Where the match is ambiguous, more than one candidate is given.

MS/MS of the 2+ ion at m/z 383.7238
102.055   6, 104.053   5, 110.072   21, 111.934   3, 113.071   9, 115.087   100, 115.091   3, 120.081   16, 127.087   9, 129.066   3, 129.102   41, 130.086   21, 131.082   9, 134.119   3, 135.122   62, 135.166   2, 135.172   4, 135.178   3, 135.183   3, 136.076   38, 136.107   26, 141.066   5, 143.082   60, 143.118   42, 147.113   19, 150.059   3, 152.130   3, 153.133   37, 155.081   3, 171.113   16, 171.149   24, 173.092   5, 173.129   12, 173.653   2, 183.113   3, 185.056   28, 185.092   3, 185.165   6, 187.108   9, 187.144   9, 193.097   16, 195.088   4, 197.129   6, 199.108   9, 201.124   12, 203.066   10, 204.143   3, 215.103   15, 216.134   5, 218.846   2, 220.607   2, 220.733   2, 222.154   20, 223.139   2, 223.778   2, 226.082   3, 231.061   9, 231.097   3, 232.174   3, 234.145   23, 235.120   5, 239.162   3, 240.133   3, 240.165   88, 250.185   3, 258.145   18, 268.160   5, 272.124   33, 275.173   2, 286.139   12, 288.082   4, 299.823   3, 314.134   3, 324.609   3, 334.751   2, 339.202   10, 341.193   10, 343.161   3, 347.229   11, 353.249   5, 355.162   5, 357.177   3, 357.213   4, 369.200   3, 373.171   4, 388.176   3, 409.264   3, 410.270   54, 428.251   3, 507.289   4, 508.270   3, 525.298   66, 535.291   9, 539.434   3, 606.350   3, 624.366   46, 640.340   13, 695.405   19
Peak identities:
* 115.087 = a2+
* 135.122 = y1-H2O+
* 136.107 = y1-NH3+
* 143.082 = b2+
* 143.118 = int AV-CO
* 153.133 = y1+
* 171.113 = int AV
* 173.129 = int LS-CO
* 183.113 = int LS-H2O
* 187.108 = int VD-CO
* 201.124 = int LS
* 215.103 = int VD
* 222.154 = y2-H2O+
* 223.139 = y2-NH3+
* 240.133 = int GLS-H2O
* 240.165 = y2+
* 258.145 = int GLS
* 272.124 = int VDG
* 286.139 = int AVD
* 339.202 = y7-H2O++
* 343.161 = int AVDG
* 353.249 = y3+
* 357.177 = b4+
* 373.171 = int DGLS
* 410.270 = y4+
* 507.289 = y5-H2O+
* 508.270 = y5-NH3+
* 525.298 = y5+
* 606.350 = y6-H2O+
* 624.366 = y6+
* 695.405 = y7+
Call: AAVDGLSK[Label:13C(6)]
Confidence: 99%
Modifications: a heavy SILAC label on K8
Elemental formula: C26[13C]6H57N9O12
Error: +0.3 ppm
Intensity explained: 61%
Bond coverage: 7 of 7
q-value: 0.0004
Taxon: Mus musculus
Precursor neutral mass: 765.433 Da
Residues the ladder does not order: none

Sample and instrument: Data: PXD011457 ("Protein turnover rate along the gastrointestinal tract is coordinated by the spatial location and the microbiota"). The sample is from Mus musculus. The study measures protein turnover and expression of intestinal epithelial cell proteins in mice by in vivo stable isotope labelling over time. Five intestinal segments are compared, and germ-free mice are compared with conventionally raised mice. Experimental condition: treatment: germ-free. enzyme=trypsin. Fragmented by HCD.